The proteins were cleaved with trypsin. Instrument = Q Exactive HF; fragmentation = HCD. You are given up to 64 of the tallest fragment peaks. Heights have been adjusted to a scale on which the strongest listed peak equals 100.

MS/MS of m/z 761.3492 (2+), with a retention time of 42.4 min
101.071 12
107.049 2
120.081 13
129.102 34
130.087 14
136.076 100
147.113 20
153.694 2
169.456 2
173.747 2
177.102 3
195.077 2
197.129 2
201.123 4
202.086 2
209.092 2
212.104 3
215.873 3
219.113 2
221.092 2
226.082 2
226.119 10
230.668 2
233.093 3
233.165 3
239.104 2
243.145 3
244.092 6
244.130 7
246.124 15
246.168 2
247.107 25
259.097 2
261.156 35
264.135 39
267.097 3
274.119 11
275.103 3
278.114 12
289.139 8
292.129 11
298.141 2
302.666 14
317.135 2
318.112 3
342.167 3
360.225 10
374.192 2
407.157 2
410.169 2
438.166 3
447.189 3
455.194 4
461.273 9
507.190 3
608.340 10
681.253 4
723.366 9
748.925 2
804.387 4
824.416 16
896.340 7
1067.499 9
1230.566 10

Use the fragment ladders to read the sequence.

The neutral mass is 1520.684 Da for the 2+ precursor at m/z 761.3492.

y ladder, read from the C-terminal end, beginning with water plus a proton (19.018):
y1 147.113: +128.095 = K
y2 261.156: +114.043 = N
y3 360.225: +99.069 = V
y4 461.273: +101.048 = T
y5 608.340: +147.067 = F
y6 723.366: +115.026 = D
y7 824.416: +101.050 = T
y9 1067.499: +243.083 = possibly D + Q, or E + N, or G + W (order not shown)
y10 1230.566: +163.067 = Y
From the final y ion to the whole peptide (MH+): 291.13 = possibly Q + Y (order not shown)

b series from the N-terminal end, starting value H+ (1.007):
b2 292.129: +291.122 = possibly Q + Y (order not shown)
b3 455.194: +163.065 = Y

Putting the steps together: [291.122]Y[243.083]TDFTVNK. This is not a full sequence.

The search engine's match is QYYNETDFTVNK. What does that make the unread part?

Gap 291.122 -> QY (291.122)
Gap 243.083 -> NE (243.086)
The peptide's calculated mass is 1520.678 Da.

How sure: 0.99
Peak identities:
- 101.07: a1
- 120.08: imm F
- 129.10: y1-H2O
- 130.09: y1-NH3
- 136.08: imm Y
- 147.11: y1
- 201.12: internal TV
- 226.08: internal NE-H2O
- 243.15: y2-H2O
- 244.09: internal NE
- 244.13: y2-NH3
- 261.16: y2
- 264.14: a2
- 274.12: b2-H2O
- 275.10: b2-NH3
- 278.11: internal YN
- 292.13: b2
- 360.23: y3
- 407.16: internal YNE
- 438.17: b3-NH3
- 455.19: b3
- 461.27: y4
- 608.34: y5
- 681.25: b5-NH3
- 723.37: y6
- 824.42: y7
- 896.34: b7-H2O
- 1067.50: y9
- 1230.57: y10